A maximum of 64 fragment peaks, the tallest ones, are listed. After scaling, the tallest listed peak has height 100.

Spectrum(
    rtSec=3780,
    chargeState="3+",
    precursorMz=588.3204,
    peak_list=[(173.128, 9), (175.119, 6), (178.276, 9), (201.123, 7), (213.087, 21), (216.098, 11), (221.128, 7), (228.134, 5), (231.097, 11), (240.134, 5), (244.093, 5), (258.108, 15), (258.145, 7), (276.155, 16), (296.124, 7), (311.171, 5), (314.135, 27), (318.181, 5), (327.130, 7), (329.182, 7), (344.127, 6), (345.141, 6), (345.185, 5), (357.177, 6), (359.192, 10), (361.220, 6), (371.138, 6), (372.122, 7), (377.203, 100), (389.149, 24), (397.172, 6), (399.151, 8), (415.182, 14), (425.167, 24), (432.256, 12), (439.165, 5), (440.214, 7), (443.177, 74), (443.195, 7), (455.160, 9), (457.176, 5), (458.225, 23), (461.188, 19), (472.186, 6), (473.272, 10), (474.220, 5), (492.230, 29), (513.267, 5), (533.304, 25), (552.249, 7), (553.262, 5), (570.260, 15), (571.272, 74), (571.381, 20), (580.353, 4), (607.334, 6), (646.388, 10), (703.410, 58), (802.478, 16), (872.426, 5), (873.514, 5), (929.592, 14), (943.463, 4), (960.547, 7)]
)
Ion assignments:
y1 175.119
y3 361.220
y4 432.256
y5 533.304
y6 646.388
y7 703.410
y8 802.478
y9 873.514
y10 960.547
b3 318.181
b10-H2O 872.426
b11-H2O 943.463
First choice: AVFATGQGASAVGLTASVR
Confidence in the match: very strong
PTMs: none
Molecular formula: C76H127N23O25
Error: +1.1 ppm
Bonds covered: 10 of 18
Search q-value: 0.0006
From protein: DNA replication licensing factor MCM2 (MCM2, P29469)
Neutral mass: 1761.939 Da
Residues whose order the peaks leave open: A1-F3, A4-A9, S17-V18

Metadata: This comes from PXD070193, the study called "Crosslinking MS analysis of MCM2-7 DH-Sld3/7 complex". The biological material was derived from Saccharomyces cerevisiae. The sample: run type: fraction series; material: purified MCM2-7 double hexamer-Sld3/Sld7 protein complex; treatment: BS3 crosslinking; dose: 5 mM BS3; extract: tryptic peptides, size exclusion enriched crosslinked peptides; fraction: SEC fraction 10. Proteins were cut into peptides with trypsin. The mass spectrometer used for acquisition was Orbitrap Fusion Lumos.